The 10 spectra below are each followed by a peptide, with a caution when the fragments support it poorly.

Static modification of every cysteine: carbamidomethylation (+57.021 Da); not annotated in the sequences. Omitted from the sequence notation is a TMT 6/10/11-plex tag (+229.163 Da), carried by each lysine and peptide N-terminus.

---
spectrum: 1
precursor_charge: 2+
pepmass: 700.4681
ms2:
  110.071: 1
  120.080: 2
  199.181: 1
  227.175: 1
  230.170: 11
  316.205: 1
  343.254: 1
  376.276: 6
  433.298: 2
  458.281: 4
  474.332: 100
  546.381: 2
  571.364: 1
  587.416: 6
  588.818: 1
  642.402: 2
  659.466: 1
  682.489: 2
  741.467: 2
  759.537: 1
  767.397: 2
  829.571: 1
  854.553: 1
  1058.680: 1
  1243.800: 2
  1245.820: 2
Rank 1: IDLAVLLGK
Assignment confidence: 0.90
Competing matches: nothing close
Molecular formula: C60[13C]8H120N12[15N]2O16
Share of listed intensity explained: 22%
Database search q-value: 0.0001
Order not fixed by the main ion series: none
Peaks accounted for:
mz,ion
230.17,intact tag
343.25,b(1)
376.28,y(1)
433.30,y(2)
458.28,b(2)
546.38,y(3)
571.36,b(3)
642.40,b(4)
659.47,y(4)
741.47,b(5)
829.57,y(6)
854.55,b(6)

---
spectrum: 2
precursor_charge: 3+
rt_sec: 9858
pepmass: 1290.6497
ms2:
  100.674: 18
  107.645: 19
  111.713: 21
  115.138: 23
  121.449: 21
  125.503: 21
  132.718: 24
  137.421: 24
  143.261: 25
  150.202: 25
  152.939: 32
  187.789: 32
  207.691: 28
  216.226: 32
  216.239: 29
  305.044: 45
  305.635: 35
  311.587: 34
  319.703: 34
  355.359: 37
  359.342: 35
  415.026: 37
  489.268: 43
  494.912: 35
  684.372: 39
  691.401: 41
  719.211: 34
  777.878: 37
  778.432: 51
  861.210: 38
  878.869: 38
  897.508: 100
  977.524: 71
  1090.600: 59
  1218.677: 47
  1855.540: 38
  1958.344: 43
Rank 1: ANYLSQALQAGTVWVNCYDVFGAQSPFGGYK
Assignment confidence: 0.60
Competing matches: other (0.40)
Peaks accounted for:
mz,ion
691.40,b(4)
778.43,b(5)
897.51,y(6)
977.52,b(7)
1090.60,b(8)
1218.68,b(9)

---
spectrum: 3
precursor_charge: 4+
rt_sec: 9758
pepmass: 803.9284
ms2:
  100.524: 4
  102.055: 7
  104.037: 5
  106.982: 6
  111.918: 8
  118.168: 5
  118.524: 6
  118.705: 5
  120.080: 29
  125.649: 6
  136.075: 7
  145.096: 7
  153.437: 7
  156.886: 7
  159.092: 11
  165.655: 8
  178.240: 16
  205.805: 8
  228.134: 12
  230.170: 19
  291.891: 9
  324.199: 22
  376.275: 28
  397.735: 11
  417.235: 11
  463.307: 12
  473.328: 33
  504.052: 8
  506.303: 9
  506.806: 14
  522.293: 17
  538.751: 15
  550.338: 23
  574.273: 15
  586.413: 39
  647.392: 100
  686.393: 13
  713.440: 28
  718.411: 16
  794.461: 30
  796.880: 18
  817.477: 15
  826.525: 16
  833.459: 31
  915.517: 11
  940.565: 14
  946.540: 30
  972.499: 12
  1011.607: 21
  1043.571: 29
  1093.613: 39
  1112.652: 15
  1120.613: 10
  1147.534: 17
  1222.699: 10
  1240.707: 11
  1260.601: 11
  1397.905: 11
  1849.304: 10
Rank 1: LLQELNATQFNITDEIMSQFPSSK
Assignment confidence: 0.90
Competing matches: nothing close
Molecular formula: C137[13C]8H232N32[15N]2O45S
Share of listed intensity explained: 41%
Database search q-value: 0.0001
Order not fixed by the main ion series: L1-E4, F10-Q19
Peaks accounted for:
mz,ion
102.06,imm E
120.08,imm F
230.17,intact tag
324.20,y(4)(2+)
376.28,y(1)
397.74,y(5)(2+)
463.31,y(2)
550.34,y(3)
647.39,y(4)
713.44,b(4)
794.46,y(5)
826.53,b(5)
940.57,b(6)
1011.61,b(7)
1112.65,b(8)
1222.70,b(9)-H2O
1240.71,b(9)

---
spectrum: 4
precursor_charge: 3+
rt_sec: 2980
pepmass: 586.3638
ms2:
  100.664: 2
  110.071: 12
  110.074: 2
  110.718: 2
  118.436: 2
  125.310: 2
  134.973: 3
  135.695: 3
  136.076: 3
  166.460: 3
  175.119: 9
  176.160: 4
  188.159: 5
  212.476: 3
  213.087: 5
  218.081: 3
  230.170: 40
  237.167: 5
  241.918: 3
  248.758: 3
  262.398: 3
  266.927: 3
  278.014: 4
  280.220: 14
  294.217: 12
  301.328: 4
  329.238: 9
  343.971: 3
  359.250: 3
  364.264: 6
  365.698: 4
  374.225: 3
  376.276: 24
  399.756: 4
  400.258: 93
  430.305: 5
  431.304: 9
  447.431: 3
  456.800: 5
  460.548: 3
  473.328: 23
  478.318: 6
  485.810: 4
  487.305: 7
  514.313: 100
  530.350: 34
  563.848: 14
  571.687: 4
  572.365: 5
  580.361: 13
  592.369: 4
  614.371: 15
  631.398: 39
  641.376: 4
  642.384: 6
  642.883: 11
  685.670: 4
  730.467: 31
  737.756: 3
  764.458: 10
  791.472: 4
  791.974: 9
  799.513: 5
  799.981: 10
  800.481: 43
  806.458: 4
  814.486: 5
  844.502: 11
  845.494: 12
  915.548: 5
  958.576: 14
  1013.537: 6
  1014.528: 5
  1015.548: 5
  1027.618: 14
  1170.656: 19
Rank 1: KPDIDVTGPK
Assignment confidence: 0.99
Competing matches: nothing close
Molecular formula: C71[13C]12H140N15[15N]3O22
Share of listed intensity explained: 64%
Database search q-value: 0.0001
Order not fixed by the main ion series: P2-D3
Peaks accounted for:
mz,ion
213.09,internal PD
230.17,intact tag
237.17,y(2)(2+)
294.22,b(1)(2+)
359.25,y(1)-NH3
376.28,y(1)
400.26,b(3)(2+)
456.80,b(4)(2+)
473.33,y(2)
514.31,b(5)(2+)
530.35,y(3)
563.85,b(6)(2+)
580.36,parent-H2O(3+)
614.37,b(7)(2+)
631.40,y(4)
642.88,b(8)(2+)
730.47,y(5)
799.51,b(3)
845.49,y(6)
958.58,y(7)
1027.62,b(5)
1170.66,y(9)

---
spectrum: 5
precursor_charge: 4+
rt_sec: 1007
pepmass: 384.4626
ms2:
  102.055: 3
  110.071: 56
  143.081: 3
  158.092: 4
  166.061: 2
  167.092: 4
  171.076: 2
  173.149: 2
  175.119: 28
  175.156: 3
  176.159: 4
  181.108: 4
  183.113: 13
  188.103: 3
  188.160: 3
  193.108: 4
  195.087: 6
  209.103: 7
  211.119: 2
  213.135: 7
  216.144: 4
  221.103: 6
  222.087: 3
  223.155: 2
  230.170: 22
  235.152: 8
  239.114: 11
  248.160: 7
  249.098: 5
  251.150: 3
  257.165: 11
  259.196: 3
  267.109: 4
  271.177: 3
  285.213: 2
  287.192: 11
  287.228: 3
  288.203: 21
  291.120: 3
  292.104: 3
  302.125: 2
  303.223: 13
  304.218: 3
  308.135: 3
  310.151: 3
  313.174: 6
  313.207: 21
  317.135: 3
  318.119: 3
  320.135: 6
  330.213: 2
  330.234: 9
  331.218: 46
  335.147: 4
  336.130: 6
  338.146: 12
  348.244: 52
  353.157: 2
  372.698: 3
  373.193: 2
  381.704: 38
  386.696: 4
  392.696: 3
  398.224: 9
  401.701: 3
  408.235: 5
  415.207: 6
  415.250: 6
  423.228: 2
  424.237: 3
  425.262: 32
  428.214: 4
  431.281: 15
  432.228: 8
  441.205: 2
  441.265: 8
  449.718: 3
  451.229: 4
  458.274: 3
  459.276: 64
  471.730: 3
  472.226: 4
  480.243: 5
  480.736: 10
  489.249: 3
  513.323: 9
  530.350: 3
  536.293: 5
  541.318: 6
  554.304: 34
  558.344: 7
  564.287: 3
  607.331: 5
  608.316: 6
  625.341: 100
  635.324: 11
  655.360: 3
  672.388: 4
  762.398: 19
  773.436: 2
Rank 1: TQVNTHAEHLR
Assignment confidence: 0.99
Competing matches: nothing close
Molecular formula: C62[13C]4H108N21[15N]O20
Share of listed intensity explained: 70%
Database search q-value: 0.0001
Order not fixed by the main ion series: none
Peaks accounted for:
mz,ion
102.06,imm E
110.07,imm H
158.09,y(1)-NH3
175.12,y(1)
181.11,internal HA-CO
209.10,internal HA
211.12,internal TH-CO
213.14,y(3)(2+)
221.10,internal TH-H2O
223.16,internal HL-CO
230.17,intact tag
239.11,internal TH
249.10,internal EH-H2O
251.15,internal HL
267.11,internal EH
271.18,y(2)-NH3
288.20,y(2)
303.22,a(1)
310.15,internal THA
313.17,y(5)(2+)
320.14,internal HAE-H2O
331.22,b(1)
335.15,internal NTH-H2O
338.15,internal HAE
353.16,internal NTH
372.70,y(6)-H2O(2+)
373.19,y(6)-NH3(2+)
381.70,y(6)(2+)
408.24,y(3)-NH3
425.26,y(3)
431.28,a(2)
432.23,y(7)(2+)
441.27,b(2)-H2O
451.23,internal AEHL
459.28,b(2)
480.24,y(8)-H2O(2+)
480.74,y(8)-NH3(2+)
489.25,y(8)(2+)
530.35,a(3)
536.29,y(4)-H2O
541.32,b(3)-NH3
554.30,y(4)
558.34,b(3)
607.33,y(5)-H2O
608.32,y(5)-NH3
625.34,y(5)
655.36,b(4)-NH3
672.39,b(4)
762.40,y(6)
773.44,b(5)

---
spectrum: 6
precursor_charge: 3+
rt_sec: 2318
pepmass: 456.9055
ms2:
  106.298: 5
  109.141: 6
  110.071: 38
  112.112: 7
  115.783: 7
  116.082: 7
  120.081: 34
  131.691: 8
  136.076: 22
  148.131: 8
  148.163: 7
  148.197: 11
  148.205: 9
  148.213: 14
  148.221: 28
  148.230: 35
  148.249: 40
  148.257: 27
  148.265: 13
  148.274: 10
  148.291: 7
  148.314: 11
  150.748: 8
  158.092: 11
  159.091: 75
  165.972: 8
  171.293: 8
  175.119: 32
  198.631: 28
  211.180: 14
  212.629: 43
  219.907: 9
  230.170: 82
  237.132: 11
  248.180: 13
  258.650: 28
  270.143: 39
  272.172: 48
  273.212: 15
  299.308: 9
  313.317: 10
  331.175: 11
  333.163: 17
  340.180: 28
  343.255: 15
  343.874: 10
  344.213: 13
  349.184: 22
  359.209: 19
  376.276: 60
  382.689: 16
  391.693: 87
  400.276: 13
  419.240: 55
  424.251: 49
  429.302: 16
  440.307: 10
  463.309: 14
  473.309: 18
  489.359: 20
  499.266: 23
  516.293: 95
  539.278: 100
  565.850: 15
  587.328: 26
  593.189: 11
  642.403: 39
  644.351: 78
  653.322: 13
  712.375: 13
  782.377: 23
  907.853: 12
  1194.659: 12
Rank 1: GHDWGAPPFR
Assignment confidence: 0.99
Competing matches: nothing close
Molecular formula: C61[13C]4H90N17[15N]O15
Share of listed intensity explained: 52%
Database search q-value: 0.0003
Order not fixed by the main ion series: G1-H2, P8-F9
Peaks accounted for:
mz,ion
110.07,imm H
120.08,imm F
158.09,y(1)-NH3
159.09,imm W
175.12,y(1)
212.63,b(2)(2+)
230.17,intact tag
258.65,y(4)(2+)
270.14,b(3)(2+)
382.69,b(5)-H2O(2+)
391.69,b(5)(2+)
419.24,y(3)
424.25,b(2)
499.27,y(4)-NH3
516.29,y(4)
539.28,b(3)
587.33,y(5)
644.35,y(6)
782.38,b(5)

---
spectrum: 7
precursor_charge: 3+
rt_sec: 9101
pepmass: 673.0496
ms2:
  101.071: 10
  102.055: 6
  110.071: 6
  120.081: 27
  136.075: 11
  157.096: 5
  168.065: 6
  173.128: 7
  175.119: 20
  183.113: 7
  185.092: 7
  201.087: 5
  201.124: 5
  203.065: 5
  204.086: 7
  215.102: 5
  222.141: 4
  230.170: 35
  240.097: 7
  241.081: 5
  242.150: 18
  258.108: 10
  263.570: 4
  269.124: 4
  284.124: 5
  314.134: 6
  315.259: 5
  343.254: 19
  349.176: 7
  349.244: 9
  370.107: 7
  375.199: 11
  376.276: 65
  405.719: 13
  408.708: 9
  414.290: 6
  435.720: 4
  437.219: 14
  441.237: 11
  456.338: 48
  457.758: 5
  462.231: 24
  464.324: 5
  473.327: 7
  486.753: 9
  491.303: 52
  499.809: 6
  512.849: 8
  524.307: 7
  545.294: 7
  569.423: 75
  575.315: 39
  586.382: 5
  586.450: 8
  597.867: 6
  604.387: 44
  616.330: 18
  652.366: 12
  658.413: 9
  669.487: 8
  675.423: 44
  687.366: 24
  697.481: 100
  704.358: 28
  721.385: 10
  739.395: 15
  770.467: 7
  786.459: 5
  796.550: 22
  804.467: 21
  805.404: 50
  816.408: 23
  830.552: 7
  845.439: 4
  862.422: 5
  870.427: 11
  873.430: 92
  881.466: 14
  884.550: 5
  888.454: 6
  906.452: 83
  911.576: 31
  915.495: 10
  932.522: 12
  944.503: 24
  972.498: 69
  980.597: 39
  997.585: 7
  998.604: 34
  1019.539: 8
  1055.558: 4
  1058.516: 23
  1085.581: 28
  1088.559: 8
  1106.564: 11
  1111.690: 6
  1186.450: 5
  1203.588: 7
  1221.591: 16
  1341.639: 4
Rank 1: LLLQVDSLTTELSAER
Assignment confidence: 0.99
Competing matches: nothing close
Molecular formula: C85[13C]4H154N21[15N]O30
Share of listed intensity explained: 43%
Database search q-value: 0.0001
Order not fixed by the main ion series: A14-E15
Peaks accounted for:
mz,ion
101.07,imm Q
102.06,imm E
175.12,y(1)
230.17,intact tag
315.26,a(1)
343.25,b(1)
375.20,y(3)
456.34,b(2)
462.23,y(4)
569.42,b(3)
575.32,y(5)
669.49,a(4)
697.48,b(4)
704.36,y(6)
796.55,b(5)
805.40,y(7)
906.45,y(8)
911.58,b(6)
980.60,b(7)-H2O
998.60,b(7)
1019.54,y(9)
1088.56,y(10)-H2O
1106.56,y(10)
1111.69,b(8)
1203.59,y(11)-H2O
1221.59,y(11)

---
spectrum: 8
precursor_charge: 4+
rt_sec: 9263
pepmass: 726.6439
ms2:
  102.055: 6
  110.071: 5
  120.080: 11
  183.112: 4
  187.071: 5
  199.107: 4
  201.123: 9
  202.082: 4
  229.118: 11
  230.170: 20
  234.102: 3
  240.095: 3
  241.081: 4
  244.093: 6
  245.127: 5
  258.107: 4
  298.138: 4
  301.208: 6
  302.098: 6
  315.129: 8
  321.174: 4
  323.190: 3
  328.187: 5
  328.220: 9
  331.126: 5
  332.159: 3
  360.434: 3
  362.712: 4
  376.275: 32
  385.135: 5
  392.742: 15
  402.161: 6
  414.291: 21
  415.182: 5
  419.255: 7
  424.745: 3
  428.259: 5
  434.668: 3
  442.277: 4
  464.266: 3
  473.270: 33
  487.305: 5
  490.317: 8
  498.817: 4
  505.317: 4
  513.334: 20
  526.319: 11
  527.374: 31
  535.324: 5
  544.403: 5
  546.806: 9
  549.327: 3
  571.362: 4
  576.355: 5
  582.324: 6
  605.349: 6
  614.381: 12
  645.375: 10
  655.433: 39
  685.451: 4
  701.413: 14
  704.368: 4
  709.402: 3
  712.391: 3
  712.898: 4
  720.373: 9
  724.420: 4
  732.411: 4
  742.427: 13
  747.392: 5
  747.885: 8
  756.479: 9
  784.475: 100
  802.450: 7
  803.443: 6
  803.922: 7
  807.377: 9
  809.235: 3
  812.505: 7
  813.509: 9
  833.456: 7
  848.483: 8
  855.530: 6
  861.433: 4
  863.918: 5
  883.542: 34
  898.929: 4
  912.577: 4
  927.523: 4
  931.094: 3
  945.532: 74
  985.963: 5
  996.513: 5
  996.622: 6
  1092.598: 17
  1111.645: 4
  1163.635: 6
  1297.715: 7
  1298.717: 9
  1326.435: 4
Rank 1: AILQEVLDADLSNEAFPFSTHK
Assignment confidence: 0.99
Competing matches: nothing close
Molecular formula: C126[13C]8H209N29[15N]2O40
Share of listed intensity explained: 69%
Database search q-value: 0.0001
Order not fixed by the main ion series: L11-E14
Peaks accounted for:
mz,ion
102.06,imm E
110.07,imm H
120.08,imm F
183.11,internal LS-H2O
187.07,internal DA
201.12,internal LS
202.08,internal SN
229.12,internal EV
230.17,intact tag
240.10,internal QE-H2O
244.09,internal NE
245.13,internal FP
258.11,internal QE
301.21,b(1)
302.10,internal DAD
315.13,internal NEA
328.19,internal VLD
331.13,internal SNE
332.16,internal PFS
376.28,y(1)
402.16,internal SNEA
414.29,b(2)
415.18,internal LDAD
424.75,y(5)(2+)
464.27,y(6)-H2O(2+)
473.27,y(6)(2+)
513.33,y(2)
527.37,b(3)
546.81,y(7)(2+)
582.32,y(8)(2+)
614.38,y(3)
655.43,b(4)
701.41,y(4)
756.48,a(5)
784.48,b(5)
803.92,y(12)(2+)
848.48,y(5)
861.43,y(13)(2+)
883.54,b(6)
927.52,y(6)-H2O
945.53,y(6)
996.62,b(7)
1092.60,y(7)
1111.65,b(8)
1163.64,y(8)
1297.72,b(10)
1298.72,b(10) 13C

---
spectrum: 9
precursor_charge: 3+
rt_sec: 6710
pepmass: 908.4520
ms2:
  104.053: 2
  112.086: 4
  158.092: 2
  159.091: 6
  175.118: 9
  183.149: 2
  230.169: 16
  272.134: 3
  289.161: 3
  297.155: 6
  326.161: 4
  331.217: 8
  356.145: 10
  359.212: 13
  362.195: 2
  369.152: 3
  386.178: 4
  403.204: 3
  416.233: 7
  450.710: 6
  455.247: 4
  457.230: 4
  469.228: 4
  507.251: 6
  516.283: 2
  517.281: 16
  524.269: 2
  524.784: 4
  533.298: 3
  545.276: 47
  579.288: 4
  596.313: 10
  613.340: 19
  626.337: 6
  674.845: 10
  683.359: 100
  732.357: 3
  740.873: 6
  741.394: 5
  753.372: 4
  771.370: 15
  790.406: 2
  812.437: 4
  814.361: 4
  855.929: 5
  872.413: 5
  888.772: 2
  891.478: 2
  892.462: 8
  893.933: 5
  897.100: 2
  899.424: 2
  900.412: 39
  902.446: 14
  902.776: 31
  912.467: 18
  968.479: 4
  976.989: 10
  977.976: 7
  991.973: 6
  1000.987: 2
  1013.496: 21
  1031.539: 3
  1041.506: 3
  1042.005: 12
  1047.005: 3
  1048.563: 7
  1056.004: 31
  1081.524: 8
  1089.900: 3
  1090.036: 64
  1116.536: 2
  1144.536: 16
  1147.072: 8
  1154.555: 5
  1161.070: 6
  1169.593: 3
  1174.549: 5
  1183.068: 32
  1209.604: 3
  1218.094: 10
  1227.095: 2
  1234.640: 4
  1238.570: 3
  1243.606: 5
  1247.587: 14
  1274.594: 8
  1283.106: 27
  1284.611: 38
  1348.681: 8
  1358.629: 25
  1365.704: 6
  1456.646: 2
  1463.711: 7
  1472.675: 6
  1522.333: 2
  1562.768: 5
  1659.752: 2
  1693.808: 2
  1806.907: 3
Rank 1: EGEPEELMVDNWRPAQPLNNR
Assignment confidence: 0.99
Competing matches: nothing close
Molecular formula: C114[13C]4H184N33[15N]O38S
Share of listed intensity explained: 81%
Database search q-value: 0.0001
Order not fixed by the main ion series: none
Peaks accounted for:
mz,ion
104.05,imm M
112.09,imm R-NH3
158.09,y(1)-NH3
159.09,imm W
175.12,y(1)
230.17,intact tag
272.13,y(2)-NH3
289.16,y(2)
297.16,internal PAQ
331.22,a(1)
356.15,internal EPE
359.21,b(1)
386.18,y(3)-NH3
403.20,y(3)
416.23,b(2)
455.25,y(8)(2+)
457.23,internal NWR
469.23,internal PEEL
516.28,y(4)
517.28,a(3)
524.78,y(9)-NH3(2+)
533.30,y(9)(2+)
545.28,b(3)
596.31,y(5)-NH3
613.34,y(5)
626.34,y(10)(2+)
674.85,y(11)-NH3(2+)
683.36,y(11)(2+)
732.36,y(12)-NH3(2+)
740.87,y(12)(2+)
741.39,y(6)
771.37,b(5)
790.41,y(13)(2+)
812.44,y(7)
855.93,y(14)(2+)
872.41,a(6)
892.46,y(8)-NH3
899.42,b(13)-NH3(2+)
900.41,b(6)
902.45,parent-H2O(3+)
902.78,parent-NH3(3+)
912.47,y(15)(2+)
968.48,y(16)-NH3(2+)
976.99,y(16)(2+)
991.97,b(15)(2+)
1013.50,b(7)
1041.51,y(17)(2+)
1047.01,b(16)-H2O(2+)
1048.56,y(9)-NH3
1056.00,b(16)(2+)
1081.52,y(18)-NH3(2+)
1090.04,y(18)(2+)
1116.54,a(8)
1144.54,b(8)
1154.56,y(19)(2+)
1161.07,b(18)(2+)
1174.55,y(20)-NH3(2+)
1183.07,y(20)(2+)
1218.09,b(19)(2+)
1234.64,y(10)-NH3
1243.61,b(9)
1348.68,y(11)-NH3
1358.63,b(10)
1365.70,y(11)
1463.71,y(12)-NH3
1472.68,b(11)
1562.77,y(13)-NH3
1693.81,y(14)-NH3
1806.91,y(15)-NH3

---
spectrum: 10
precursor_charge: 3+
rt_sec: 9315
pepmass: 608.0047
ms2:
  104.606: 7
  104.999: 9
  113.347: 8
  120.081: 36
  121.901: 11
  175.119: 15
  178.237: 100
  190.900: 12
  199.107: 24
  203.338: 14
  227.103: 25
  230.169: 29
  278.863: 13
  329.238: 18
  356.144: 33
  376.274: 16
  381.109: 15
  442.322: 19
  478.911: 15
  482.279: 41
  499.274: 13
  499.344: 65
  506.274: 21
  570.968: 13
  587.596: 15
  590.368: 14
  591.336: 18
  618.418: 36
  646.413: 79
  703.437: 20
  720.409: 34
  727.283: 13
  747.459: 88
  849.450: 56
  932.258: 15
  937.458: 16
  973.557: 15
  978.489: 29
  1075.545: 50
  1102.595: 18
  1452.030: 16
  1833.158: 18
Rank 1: VLGFTPEEITSMLR
Assignment confidence: 0.99
Competing matches: nothing close
Molecular formula: C79[13C]4H137N18[15N]O24S
Share of listed intensity explained: 62%
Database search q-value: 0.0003
Order not fixed by the main ion series: I9-T10, S11-L13
Peaks accounted for:
mz,ion
120.08,imm F
175.12,y(1)
199.11,internal TP
227.10,internal PE
230.17,intact tag
329.24,b(1)
356.14,internal PEE
442.32,b(2)
499.34,b(3)
506.27,y(4)
618.42,a(4)
646.41,b(4)
720.41,y(6)
747.46,b(5)
849.45,y(7)
973.56,b(7)
978.49,y(8)
1075.55,y(9)
1102.60,b(8)

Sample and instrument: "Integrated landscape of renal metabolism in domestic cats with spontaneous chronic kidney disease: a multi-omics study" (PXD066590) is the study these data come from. Biological source: Felis catus. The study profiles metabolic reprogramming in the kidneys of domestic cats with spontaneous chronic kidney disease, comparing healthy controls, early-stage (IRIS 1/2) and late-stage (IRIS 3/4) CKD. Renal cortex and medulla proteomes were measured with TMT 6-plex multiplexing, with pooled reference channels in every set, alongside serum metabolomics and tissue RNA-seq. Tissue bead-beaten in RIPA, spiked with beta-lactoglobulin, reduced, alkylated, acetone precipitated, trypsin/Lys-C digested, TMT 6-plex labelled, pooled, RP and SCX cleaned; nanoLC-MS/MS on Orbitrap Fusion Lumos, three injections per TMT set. Sample conditions: material: kidney medulla. Proteins were proteolysed with trypsin. The instrument was Orbitrap Fusion Lumos.